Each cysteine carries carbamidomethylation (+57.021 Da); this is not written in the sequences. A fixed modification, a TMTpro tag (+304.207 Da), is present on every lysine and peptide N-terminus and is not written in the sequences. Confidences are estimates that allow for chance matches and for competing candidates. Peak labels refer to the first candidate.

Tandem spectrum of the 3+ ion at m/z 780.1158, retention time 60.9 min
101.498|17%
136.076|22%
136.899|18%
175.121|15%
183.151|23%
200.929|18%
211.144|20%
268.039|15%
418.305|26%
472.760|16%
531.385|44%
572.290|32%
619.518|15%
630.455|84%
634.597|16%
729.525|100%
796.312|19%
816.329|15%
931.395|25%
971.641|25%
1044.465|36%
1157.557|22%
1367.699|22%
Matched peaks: 136.076 [imm Y], 175.121 [y1], 183.151 [internal-PL-28], 211.144 [internal-PL], 418.305 [b1], 531.385 [b2], 572.290 [y4], 630.455 [b3], 729.525 [b4], 931.395 [y7], 971.641 [b6], 1044.465 [y8], 1157.557 [y9], 1367.699 [y11]
Candidates:
  ILVVIEPLLIDEDYYAR (confidence 99%)
Modified residues: only the fixed ones
Chemical formula: C104[13C]7H177N21[15N]2O31
Matched intensity: 77%
Backbone bonds with an ion: 10 of 16
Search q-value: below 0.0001
From protein: Splicing factor 3B subunit 1 (Sf3b1, Q99NB9)
Organism: Mus musculus
Order taken from the database: I5-E6, P7-L8, D11-D13, Y14-A16

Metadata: Species of origin: Mus musculus. Sample details: material: medial prefrontal cortex. Enzymatic digestion was performed using trypsin. Acquisition was done on Orbitrap Fusion Lumos.